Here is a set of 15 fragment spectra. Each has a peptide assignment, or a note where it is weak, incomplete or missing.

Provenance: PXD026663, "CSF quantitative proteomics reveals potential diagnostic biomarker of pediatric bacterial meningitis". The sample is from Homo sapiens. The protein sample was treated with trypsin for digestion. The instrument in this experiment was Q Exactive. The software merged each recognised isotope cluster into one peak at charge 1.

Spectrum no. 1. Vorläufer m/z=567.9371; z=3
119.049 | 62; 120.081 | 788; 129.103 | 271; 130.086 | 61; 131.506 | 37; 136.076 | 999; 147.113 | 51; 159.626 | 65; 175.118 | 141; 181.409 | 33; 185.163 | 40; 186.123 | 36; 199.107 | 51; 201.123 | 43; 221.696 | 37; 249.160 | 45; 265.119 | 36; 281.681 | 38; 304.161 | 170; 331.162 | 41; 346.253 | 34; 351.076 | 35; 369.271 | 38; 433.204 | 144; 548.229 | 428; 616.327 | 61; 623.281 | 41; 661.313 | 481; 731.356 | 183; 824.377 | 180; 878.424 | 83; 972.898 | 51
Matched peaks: y1 (175.118), y2 (304.161), y3 (433.204), y4 (548.229), y5 (661.313), y5²⁺ (331.162), y6 (824.377), b1 (186.123), b5 (616.327), b6 (731.356), b7 (878.424), int. SL (201.123), immonium F (120.081), immonium Y (136.076)
Top candidate: (cam)-KTSLEDFYLDEER
ID confidence: speculative
Next best: KTSLE(cam)DFYLDEER [speculative]; K(cam)TSLEDFYLDEER [speculative]

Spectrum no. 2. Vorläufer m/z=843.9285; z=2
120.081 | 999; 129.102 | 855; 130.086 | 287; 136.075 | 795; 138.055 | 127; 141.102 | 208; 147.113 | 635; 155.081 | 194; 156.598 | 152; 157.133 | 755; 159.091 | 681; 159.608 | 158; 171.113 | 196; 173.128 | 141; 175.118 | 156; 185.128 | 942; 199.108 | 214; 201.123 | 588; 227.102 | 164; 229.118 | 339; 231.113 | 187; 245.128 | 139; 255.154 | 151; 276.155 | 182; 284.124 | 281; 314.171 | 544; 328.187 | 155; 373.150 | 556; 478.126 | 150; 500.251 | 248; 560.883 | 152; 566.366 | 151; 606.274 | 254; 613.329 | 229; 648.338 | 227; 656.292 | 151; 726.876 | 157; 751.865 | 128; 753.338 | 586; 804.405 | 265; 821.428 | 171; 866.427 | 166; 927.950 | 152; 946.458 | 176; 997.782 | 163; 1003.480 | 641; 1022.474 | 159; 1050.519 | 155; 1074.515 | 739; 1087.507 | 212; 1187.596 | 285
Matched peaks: no assignments
Top candidate: no reliable match

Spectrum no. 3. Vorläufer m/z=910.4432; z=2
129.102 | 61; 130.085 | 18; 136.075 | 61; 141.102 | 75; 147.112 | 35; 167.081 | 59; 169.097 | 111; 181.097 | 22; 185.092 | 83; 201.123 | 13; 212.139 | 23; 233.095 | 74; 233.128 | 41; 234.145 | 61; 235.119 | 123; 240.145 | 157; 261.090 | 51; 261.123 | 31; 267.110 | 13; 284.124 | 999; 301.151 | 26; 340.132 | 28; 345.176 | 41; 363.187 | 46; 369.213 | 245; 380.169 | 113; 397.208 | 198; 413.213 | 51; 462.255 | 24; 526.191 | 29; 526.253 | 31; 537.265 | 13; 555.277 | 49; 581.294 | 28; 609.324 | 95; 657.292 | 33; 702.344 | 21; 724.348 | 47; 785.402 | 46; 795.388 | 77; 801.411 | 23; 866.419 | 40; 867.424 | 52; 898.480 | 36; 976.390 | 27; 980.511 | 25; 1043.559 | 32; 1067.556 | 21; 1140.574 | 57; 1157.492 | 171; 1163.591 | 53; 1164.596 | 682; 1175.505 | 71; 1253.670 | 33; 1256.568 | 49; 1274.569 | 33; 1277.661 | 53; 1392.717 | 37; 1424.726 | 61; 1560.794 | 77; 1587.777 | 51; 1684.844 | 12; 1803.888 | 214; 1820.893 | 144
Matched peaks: y1 (147.112), y2 (234.145), y3 (363.187), y4 (462.255), y5 (609.324), y6 (724.348), y7 (795.388), y8 (866.419), y11 (1163.591), b2 (261.090), b6 (657.292), y1-H2O (129.102), y1-NH3 (130.085), y3-H2O (345.176), b3-H2O (340.132), b5-H2O (526.191), a2 (233.095)
Top candidate: EMPADLPSLAADFVESK
ID confidence: good
Chemical formula: C80H126N18O28S | Cleavages seen: 10 of 16 | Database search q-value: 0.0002

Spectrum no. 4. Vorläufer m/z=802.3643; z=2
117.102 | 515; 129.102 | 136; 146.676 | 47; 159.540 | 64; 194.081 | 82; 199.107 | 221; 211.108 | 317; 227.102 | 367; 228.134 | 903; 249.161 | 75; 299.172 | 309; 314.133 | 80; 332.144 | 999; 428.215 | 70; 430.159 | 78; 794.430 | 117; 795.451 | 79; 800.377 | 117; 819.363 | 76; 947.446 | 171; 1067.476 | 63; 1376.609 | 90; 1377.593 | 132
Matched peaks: y3 (332.144), y8 (800.377), y9 (947.446), y13 (1376.609), b2 (228.134), b3 (299.172), b4 (428.215), y3-H2O (314.133), b2-NH3 (211.108), int. PE-CO (199.107), int. PE (227.102), int. AEND (430.159)
Top candidate: VQAENDFGKGPEPES
ID confidence: good
Chemical formula: C68H102N18O27 | Cleavages seen: 6 of 14 | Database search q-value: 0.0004

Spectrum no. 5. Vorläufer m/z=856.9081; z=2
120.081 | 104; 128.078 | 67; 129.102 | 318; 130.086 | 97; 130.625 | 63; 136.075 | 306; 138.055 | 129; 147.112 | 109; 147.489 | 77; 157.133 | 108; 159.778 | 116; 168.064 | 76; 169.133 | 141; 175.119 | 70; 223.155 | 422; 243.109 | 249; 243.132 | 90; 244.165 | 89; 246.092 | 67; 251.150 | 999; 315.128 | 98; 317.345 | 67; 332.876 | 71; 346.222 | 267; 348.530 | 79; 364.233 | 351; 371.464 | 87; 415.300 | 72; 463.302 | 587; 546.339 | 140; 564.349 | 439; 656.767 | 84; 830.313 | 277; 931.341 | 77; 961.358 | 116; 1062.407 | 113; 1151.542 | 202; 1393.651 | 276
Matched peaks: b2 (251.150), b3 (364.233), b4 (463.302), b5 (564.349), b11 (1151.542), b13 (1393.651), b3-H2O (346.222), b5-H2O (546.339), a2 (223.155), int. QN (243.109), int. NM (246.092), int. GEQ (315.128)
Top candidate: HLIVTPSGC(cam)GEQNMIG
ID confidence: good
Chemical formula: C71H117N21O24S2 | Cleavages seen: 6 of 15 | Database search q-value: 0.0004

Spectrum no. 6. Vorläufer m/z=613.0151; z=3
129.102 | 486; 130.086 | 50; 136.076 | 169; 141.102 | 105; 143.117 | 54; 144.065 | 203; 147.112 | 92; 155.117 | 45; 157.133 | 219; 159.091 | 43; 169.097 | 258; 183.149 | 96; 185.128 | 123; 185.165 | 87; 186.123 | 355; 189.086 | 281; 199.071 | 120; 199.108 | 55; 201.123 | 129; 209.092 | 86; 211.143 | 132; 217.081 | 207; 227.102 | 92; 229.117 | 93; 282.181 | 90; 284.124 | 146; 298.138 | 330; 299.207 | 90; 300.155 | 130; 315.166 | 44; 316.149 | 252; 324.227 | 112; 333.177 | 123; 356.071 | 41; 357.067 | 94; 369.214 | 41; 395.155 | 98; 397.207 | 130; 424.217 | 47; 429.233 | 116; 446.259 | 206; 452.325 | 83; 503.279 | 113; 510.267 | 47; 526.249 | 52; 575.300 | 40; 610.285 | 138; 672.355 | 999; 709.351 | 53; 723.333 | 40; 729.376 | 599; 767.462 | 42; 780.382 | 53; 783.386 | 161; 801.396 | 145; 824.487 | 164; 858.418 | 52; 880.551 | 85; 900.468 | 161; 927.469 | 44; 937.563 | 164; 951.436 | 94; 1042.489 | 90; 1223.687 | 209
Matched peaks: y1 (147.112), y4 (446.259), y5 (575.300), y6 (672.355), y7 (801.396), y8 (900.468), y11 (1223.687), b2 (217.081), b3 (316.149), b4 (429.233), b7 (824.487), b8 (937.563), y1-H2O (129.102), y1-NH3 (130.086), y7-H2O (783.386), b2-H2O (199.071), b3-H2O (298.138), a2 (189.086), int. PEG (284.124), int. EGL (300.155), int. PLL (324.227), int. PEGL (397.207), int. PEGLE (526.249)
Top candidate: DTVIK(cam)PLLVEPEGLEK
ID confidence: fair

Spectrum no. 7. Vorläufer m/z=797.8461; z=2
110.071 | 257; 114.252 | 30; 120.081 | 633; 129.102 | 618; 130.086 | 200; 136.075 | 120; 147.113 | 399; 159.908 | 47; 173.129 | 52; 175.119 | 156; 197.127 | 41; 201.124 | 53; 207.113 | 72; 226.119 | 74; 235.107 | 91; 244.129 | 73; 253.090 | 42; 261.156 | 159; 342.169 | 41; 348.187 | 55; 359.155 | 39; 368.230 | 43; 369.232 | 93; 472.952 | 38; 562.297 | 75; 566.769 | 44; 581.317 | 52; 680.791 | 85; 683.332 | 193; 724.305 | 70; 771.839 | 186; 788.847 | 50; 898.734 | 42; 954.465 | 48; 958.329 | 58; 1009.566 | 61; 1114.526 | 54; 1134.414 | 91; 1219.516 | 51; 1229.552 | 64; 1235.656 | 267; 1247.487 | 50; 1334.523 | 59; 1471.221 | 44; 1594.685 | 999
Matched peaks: y1 (147.113), y2 (261.156), y3 (348.187), y10 (1114.526), y11 (1229.552), y12²⁺ (680.791), y13²⁺ (724.305), b2 (235.107), b10 (1134.414), b11 (1247.487), b12 (1334.523), y1-H2O (129.102), y1-NH3 (130.086), y2-NH3 (244.129), a2 (207.113), precursor-H2O²⁺ (788.847), precursor (1594.685), immonium F (120.081)
Top candidate: FSMDC(cam)AETAVLSNK with a sodium ion in place of a proton (+21.982 Da); the site is not settled
ID confidence: good

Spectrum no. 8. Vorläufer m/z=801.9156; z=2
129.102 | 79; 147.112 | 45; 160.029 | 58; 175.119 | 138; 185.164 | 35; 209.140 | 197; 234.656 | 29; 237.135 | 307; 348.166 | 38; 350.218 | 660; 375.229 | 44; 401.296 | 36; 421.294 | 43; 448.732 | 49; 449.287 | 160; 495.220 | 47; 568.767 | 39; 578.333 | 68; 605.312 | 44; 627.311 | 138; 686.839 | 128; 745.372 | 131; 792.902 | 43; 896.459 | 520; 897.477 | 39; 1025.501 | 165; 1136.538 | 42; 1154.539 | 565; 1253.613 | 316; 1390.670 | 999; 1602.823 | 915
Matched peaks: y1 (175.119), y7 (896.459), y7²⁺ (448.732), y8 (1025.501), y9 (1154.539), y10 (1253.613), y10²⁺ (627.311), y11 (1390.670), y12²⁺ (745.372), b3 (350.218), b4 (449.287), b5 (578.333), y9-H2O (1136.538), y9-H2O²⁺ (568.767), y11-H2O²⁺ (686.839), a2 (185.164), a4 (421.294), precursor-H2O²⁺ (792.902), precursor (1602.823), int. VH-CO (209.140), int. VH (237.135), int. HVEE (495.220)
Top candidate: LVHVEEPH(cam)TETVR
ID confidence: tentative
Next best: LVHVEEPHTE(cam)TVR [speculative]

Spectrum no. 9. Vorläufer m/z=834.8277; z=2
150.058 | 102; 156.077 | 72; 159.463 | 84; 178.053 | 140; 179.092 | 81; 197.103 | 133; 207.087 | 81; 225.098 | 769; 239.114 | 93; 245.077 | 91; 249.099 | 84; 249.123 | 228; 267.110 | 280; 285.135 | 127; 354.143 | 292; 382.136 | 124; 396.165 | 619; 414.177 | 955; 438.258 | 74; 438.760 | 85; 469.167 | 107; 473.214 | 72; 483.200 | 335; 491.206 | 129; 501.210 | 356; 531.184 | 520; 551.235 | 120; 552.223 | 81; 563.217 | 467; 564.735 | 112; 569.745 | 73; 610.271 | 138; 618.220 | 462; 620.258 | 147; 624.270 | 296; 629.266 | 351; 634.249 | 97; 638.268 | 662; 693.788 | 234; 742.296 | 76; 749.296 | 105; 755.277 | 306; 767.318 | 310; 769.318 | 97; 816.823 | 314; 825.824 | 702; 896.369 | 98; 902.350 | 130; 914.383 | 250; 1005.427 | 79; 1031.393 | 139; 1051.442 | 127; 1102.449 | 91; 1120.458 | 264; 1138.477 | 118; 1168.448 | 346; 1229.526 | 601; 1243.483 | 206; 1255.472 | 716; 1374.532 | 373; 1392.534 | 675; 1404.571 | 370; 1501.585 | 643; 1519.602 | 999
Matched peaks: y1 (150.058), y4 (531.184), y5 (618.220), y6 (755.277), y7 (902.350), y8 (1031.393), y9 (1168.448), y10 (1255.472), y11 (1392.534), b3 (414.177), b4 (501.210), b5 (638.268), b6 (767.318), b7 (914.383), b8 (1051.442), b9 (1138.477), b9²⁺ (569.745), b11 (1404.571), b12 (1519.602), y11-H2O (1374.532), b3-H2O (396.165), b4-H2O (483.200), b5-H2O (620.258), b6-H2O (749.296), b7-H2O (896.369), b9-H2O (1120.458), b10-H2O²⁺ (629.266), b11-H2O²⁺ (693.788), b12-H2O (1501.585), a2 (249.123), a4 (473.214), a5 (610.271), precursor-H2O²⁺ (825.824), int. HS-CO (197.103), int. HS-H2O (207.087), int. HS (225.098), int. HE-CO (239.114), int. ED (245.077), int. HE-H2O (249.099), int. HE (267.110), int. FH (285.135), int. SHE (354.143), int. HED (382.136), int. SHED (469.167), int. HEFH (551.235)
Top candidate: EFHSHEFHSHEDM
ID confidence: firm
Chemical formula: C72H93N21O24S | Cleavages seen: 10 of 12 | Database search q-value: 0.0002

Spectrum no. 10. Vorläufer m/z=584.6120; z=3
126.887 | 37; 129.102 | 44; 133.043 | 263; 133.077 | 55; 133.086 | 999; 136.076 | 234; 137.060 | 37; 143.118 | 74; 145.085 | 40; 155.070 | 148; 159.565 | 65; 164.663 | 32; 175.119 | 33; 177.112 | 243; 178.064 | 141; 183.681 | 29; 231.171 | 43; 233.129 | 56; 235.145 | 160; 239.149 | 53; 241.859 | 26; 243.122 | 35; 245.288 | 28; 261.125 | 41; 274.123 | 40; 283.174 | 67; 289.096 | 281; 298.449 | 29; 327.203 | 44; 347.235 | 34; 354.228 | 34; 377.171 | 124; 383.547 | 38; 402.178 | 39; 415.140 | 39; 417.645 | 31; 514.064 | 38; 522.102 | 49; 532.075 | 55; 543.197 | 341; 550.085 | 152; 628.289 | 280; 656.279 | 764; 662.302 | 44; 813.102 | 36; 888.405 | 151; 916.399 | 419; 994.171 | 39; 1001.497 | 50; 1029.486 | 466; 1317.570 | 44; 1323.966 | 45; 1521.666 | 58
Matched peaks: y2 (231.171), b3 (415.140), b4 (543.197), b5 (656.279), b6²⁺ (377.171), b7 (916.399), b8 (1029.486), b10 (1317.570), b12 (1521.666), a5 (628.289), a7 (888.405), int. IC(cam)Q (402.178), int. PYIC(cam)Q (662.302), immonium C(cam) (133.043), immonium Y (136.076)
Top candidate: C(pyrocam)RDQLPYIC(cam)QFGIV
ID confidence: fair

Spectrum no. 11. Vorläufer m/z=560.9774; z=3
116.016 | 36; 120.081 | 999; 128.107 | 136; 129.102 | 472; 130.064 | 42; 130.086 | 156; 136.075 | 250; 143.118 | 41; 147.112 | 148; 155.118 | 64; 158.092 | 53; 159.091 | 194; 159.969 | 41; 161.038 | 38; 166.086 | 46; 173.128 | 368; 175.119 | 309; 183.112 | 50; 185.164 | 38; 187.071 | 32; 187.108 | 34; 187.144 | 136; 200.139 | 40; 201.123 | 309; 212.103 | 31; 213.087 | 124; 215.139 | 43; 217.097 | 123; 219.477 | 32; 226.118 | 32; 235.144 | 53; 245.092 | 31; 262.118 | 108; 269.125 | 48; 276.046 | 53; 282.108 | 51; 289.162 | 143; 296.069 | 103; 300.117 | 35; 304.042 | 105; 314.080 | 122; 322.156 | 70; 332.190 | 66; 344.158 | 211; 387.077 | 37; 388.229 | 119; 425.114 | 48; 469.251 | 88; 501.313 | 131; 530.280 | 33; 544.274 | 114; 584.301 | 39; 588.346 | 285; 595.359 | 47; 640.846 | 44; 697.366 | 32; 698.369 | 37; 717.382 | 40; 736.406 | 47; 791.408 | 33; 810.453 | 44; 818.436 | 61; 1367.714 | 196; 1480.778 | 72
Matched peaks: no assignments
Top candidate: unassigned

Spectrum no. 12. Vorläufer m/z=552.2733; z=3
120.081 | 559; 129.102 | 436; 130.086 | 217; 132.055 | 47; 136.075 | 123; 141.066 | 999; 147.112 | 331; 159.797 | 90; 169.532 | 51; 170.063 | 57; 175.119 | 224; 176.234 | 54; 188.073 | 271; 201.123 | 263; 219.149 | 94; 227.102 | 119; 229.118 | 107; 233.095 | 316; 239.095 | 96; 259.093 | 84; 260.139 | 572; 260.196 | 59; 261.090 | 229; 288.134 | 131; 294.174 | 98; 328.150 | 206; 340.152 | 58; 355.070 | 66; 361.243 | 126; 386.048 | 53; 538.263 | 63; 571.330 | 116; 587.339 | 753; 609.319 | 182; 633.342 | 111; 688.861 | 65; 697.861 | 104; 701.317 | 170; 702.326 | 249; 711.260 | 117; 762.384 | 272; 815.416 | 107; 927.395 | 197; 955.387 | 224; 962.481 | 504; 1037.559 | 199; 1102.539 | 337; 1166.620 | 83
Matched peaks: y1 (147.112), y2 (260.196), y3 (361.243), y5 (587.339), y5²⁺ (294.174), y11²⁺ (633.342), y12²⁺ (697.861), y13²⁺ (762.384), b2 (261.090), b6 (711.260), b8 (955.387), y1-H2O (129.102), y1-NH3 (130.086), y12-H2O²⁺ (688.861), a2 (233.095), a8 (927.395), int. PET (328.150)
Top candidate: MEEVEAMLLPETLK + a sodium ion in place of a proton (+21.982 Da) (site open)
ID confidence: good

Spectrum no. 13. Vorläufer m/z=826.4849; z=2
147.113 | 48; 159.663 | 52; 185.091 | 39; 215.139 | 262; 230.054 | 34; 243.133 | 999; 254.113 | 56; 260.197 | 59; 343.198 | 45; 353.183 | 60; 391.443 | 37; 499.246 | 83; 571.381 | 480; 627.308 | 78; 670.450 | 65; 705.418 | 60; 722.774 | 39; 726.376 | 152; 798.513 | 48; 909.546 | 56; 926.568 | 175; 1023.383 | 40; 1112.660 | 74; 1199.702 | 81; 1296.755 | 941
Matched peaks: y1 (147.113), y2 (260.197), y5 (571.381), y6 (670.450), y7 (798.513), y8 (926.568), y10 (1112.660), y11 (1199.702), y12 (1296.755), y13²⁺ (705.418), b2 (243.133), y8-NH3 (909.546), a2 (215.139), int. PS (185.091), int. PSSVQQ (627.308)
Top candidate: IEIPSSVQQVPTIIK
ID confidence: firm
Chemical formula: C75H130N18O23 | Cleavages seen: 10 of 14 | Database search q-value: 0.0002

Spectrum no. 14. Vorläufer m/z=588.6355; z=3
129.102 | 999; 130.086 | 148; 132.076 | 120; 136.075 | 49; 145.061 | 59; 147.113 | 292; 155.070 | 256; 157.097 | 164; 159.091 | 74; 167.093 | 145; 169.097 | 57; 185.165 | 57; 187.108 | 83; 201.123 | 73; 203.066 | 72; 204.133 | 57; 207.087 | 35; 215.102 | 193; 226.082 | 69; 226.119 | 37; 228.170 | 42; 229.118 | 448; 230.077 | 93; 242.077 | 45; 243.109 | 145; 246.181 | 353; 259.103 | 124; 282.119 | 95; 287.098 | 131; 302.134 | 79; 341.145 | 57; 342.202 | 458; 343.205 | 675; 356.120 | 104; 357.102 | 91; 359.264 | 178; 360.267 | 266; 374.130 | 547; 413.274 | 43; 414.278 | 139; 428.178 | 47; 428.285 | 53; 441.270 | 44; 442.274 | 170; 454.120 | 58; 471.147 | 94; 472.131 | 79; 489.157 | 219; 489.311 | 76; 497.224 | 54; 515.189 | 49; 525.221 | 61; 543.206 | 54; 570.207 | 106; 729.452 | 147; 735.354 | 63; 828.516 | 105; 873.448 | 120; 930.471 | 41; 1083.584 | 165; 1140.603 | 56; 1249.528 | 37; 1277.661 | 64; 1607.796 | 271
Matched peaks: y1 (147.113), y2 (246.181), y3 (359.264), y7 (873.448), y9 (1083.584), y10 (1277.661), y13 (1607.796), b2 (157.097), y1-NH3 (130.086), y2-H2O (228.170), a2 (129.102), int. EIV (342.202), int. PQC(cam)E (515.189), int. GWSH(cam) (525.221), immonium W (159.091)
Top candidate: GVGWSH(cam)PLPQC(cam)EIVK
ID confidence: fair

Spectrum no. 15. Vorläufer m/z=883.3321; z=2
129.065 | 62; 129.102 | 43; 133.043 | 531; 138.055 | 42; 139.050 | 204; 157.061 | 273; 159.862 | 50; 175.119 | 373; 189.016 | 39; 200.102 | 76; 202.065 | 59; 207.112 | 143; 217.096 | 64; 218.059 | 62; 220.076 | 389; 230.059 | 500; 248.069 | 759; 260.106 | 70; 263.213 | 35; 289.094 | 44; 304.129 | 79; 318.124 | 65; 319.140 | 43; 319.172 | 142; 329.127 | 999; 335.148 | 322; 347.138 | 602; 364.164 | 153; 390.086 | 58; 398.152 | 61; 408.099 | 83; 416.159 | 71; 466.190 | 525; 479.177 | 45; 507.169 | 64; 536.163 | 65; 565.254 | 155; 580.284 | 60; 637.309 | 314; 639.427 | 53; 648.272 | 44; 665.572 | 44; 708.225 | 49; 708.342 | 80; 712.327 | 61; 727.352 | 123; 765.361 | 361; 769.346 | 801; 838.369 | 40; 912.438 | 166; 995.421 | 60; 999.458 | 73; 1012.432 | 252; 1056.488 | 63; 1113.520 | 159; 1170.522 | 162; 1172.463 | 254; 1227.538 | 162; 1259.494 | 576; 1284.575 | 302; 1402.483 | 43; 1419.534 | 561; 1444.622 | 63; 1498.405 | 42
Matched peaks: y1 (175.119), y2 (335.148), y3 (466.190), y4 (565.254), y5 (712.327), y6 (769.346), y8 (1012.432), y9 (1172.463), y10 (1259.494), y11 (1419.534), b2 (248.069), b3 (347.138), b4 (507.169), y2-NH3 (318.124), b2-H2O (230.059), b3-H2O (329.127), a1 (133.043), a2 (220.076), a3 (319.140), a4 (479.177), int. VC(cam) (260.106), int. C(cam)Q (289.094), int. C(cam)SC(cam)-H2O (390.086), int. C(cam)SC(cam) (408.099)
Top candidate: C(cam)SVC(cam)SC(cam)QN(deam)GFVMC(cam)R
ID confidence: good
Chemical formula: C67H108N22O24S5 | Cleavages seen: 11 of 13